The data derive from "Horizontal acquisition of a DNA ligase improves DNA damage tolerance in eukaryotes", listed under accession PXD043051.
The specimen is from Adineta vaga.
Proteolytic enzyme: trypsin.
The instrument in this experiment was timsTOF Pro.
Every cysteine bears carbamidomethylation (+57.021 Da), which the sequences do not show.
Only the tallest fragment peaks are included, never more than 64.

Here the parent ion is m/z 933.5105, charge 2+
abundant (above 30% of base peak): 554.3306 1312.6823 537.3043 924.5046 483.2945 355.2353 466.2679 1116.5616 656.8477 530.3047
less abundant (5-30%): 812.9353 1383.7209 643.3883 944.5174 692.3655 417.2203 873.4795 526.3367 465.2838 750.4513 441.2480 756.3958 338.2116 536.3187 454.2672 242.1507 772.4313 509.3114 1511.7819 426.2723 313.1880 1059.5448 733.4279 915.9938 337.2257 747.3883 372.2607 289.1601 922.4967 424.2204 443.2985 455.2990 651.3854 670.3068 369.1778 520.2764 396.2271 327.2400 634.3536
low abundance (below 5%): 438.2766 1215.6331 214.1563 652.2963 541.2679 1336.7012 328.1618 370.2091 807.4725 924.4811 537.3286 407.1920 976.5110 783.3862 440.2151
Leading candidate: QLLQAPVGDATEILQNR (0.99)
PTMs: none
Elemental formula: C80H136N24O27
Monoisotopic mass: 1865.0007 Da
Precursor mass error: +3.1 ppm
Matched intensity: 90%
Cleavages seen: 14 of 16
Measured neutral mass: 1865.006 Da
Labelled peaks: 289.1601 -> y2, 417.2203 -> y3, 530.3047 -> y4, 643.3883 -> y5, 772.4313 -> y6, 873.4795 -> y7, 944.5174 -> y8, 1059.5448 -> y9, 1116.5616 -> y10, 1215.6331 -> y11, 1312.6823 -> y12, 656.8477 -> y12²⁺, 1383.7209 -> y13, 692.3655 -> y13²⁺, 1511.7819 -> y14, 756.3958 -> y14²⁺, 812.9353 -> y15²⁺, 242.1507 -> b2, 355.2353 -> b3, 483.2945 -> b4, 554.3306 -> b5, 651.3854 -> b6, 750.4513 -> b7, 807.4725 -> b8, 922.4967 -> b9, 1336.7012 -> b13, 747.3883 -> y14-H2O²⁺, 337.2257 -> b3-H2O, 338.2116 -> b3-NH3, 465.2838 -> b4-H2O, 466.2679 -> b4-NH3, 536.3187 -> b5-H2O, 537.3043 -> b5-NH3, 634.3536 -> b6-NH3, 733.4279 -> b7-NH3, 976.5110 -> b10-NH3, 214.1563 -> a2, 327.2400 -> a3, 455.2990 -> a4, 526.3367 -> a5, 924.5046 -> precursor-H2O²⁺, 313.1880 -> int. LQA, 369.1778 -> int. PVGD, 396.2271 -> int. QAPV, 426.2723 -> int. LLQA, 440.2151 -> int. PVGDA